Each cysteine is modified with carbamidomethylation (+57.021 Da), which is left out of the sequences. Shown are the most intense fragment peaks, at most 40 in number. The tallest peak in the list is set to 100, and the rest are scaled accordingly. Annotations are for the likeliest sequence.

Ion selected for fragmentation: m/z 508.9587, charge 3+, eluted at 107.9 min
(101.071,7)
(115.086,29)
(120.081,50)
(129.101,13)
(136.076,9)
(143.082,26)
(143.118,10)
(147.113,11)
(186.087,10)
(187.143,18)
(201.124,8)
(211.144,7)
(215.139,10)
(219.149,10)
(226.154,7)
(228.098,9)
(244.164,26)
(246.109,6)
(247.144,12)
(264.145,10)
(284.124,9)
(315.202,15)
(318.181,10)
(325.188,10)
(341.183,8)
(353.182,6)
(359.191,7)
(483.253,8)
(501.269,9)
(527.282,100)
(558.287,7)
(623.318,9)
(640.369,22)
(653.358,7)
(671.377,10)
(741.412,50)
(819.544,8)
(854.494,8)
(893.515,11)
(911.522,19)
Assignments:
115.086  a2
129.101  y1-H2O
143.082  b2
147.113  y1
187.143  int LT-CO
201.124  int LS
211.144  int LP
215.139  int LT
226.154  y2-H2O
228.098  int SSA-H2O
244.164  y2
246.109  int SSA
264.145  y5++
284.124  int PDA
315.202  y3
325.188  b4-H2O
359.191  int ALSS
483.253  b6-H2O
501.269  b6
527.282  y5
640.369  y6
653.358  b8-H2O
671.377  b8
741.412  y7
854.494  y8
893.515  y9-H2O
911.522  y9
Rank 1: AALSSALGLTLPDAPK
Match confidence: very high
Modifications: none
Molecular formula: C68H117N17O22
Calculated monoisotopic mass: 1523.8559 Da
Intensity explained: 75%
Backbone bonds with an ion: 10 of 15
Measured neutral mass: 1523.854 Da

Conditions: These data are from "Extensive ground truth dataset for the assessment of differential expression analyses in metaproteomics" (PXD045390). The peptides result from digestion with trypsin. How were the spectra acquired? On Orbitrap Exploris 480, using HCD.